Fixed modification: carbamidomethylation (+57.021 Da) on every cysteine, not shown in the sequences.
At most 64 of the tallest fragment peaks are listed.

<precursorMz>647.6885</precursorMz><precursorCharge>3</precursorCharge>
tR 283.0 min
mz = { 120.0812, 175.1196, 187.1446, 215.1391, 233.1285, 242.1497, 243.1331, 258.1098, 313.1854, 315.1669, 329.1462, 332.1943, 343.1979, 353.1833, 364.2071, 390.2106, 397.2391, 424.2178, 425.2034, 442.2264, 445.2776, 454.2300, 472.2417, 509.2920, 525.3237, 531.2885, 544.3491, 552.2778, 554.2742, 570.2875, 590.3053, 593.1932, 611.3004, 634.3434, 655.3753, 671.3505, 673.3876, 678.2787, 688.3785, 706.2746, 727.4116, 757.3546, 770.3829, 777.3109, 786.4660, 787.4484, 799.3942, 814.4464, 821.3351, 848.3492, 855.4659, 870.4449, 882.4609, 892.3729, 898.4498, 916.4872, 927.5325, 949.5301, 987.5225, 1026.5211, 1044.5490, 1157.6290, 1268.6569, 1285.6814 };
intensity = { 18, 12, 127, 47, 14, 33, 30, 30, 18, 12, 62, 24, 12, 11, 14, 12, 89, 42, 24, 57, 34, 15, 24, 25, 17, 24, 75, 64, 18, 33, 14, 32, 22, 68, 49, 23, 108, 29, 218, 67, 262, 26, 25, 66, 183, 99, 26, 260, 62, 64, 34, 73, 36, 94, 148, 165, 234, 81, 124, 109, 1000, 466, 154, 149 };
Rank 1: TIQEAIQIGAEVYQHLK
Confidence in the match: 99%
Modifications: none; Elemental formula: C87H141N23O27; Theoretical neutral mass: 1940.0367 Da; Intensity explained: 51%; Bond coverage: 10 of 16; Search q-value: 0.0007; Source protein: Enolase 2 (ENO2, Q9BPL7); Protein positions: 184-200; Taxon: Toxoplasma gondii; Cleavage: one end was not made by the enzyme
Annotation: 187.1446: a2; 215.1391: b2; 242.1497: int IQ; 258.1098: int QE; 313.1854: int AIQ; 329.1462: int QEA; 343.1979: b3; 454.2300: b4-H2O; 472.2417: b4; 634.3434: y11-H2O++; 671.3505: y5-NH3; 688.3785: y5; 787.4484: y6; 916.4872: y7; 987.5225: y8; 1044.5490: y9; 1157.6290: y10; 1268.6569: y11-NH3; 1285.6814: y11

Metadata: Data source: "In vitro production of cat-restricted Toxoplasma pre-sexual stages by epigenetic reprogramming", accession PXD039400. The study covers Homo sapiens and Toxoplasma gondii RH. Experimental condition: strain: RH AP2XII-1 mAID / AP2XI-2 mAID; material: infected human foreskin fibroblast cells; genotype: AP2XII-1 and AP2XI-2 conditional double knockdown (auxin-inducible degron); treatment: indole-3-acetic acid (AP2 depletion); time: 48 h; medium: DMEM with 10% fetal bovine serum. Proteins were proteolysed with trypsin. MS instrument: Q Exactive HF.